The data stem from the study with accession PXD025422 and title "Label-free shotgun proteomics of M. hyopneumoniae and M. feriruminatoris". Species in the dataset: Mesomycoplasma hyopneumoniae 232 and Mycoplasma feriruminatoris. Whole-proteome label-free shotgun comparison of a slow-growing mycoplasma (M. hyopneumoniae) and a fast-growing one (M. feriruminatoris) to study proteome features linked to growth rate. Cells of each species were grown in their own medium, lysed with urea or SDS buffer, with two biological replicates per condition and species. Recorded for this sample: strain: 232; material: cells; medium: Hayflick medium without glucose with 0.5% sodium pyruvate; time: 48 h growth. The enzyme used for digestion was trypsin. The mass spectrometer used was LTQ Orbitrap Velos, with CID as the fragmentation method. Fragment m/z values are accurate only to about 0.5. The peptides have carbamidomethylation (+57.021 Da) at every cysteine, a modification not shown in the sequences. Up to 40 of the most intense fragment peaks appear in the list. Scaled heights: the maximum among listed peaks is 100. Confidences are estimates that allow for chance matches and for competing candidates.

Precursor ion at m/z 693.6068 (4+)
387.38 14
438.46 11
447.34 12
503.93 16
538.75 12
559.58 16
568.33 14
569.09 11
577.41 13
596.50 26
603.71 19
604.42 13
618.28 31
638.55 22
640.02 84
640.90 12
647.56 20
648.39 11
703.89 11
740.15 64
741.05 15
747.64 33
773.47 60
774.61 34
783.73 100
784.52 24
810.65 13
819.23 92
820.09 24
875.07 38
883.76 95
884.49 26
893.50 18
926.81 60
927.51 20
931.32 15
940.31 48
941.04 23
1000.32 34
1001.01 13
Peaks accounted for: 577.41 = y5 | 773.47 = y7 +PV | 387.38 = y7++ | 596.50 = y10++ +DRF | 640.02 = y11++ +S | 740.15 = y13++ +LS | 783.73 = y14++ +S | 819.23 = y15++ +A | 883.76 = y16++ +E | 940.31 = y17++ +L | 893.50 = b7 | 447.34 = b7++ | 503.93 = b8++ +L | 568.33 = b9++ +E | 603.71 = b10++ +A | 647.56 = b11++ +S | 703.89 = b12++ +L | 747.64 = b13++ +S | 926.81 = b16++ +SDR | 618.28 = b16+++ | 1000.32 = b17++ +F | 774.61 = y7 13C
Rank 1: MRNYQSLLEASLSSDRFPVTSLEK (prob. 0.99)
Calculated mass: 2770.3960 Da
Precursor mass error: +0.8 ppm
Matched intensity: 74%
Source protein: Oligopeptidase F (pepF, Q600D5)
Position in protein: 244-267
Species: Mesomycoplasma hyopneumoniae
Observed mass: 2770.398 Da
Stretches of unproven order: M1-L7, D15-R16, P18-V19, T20-K24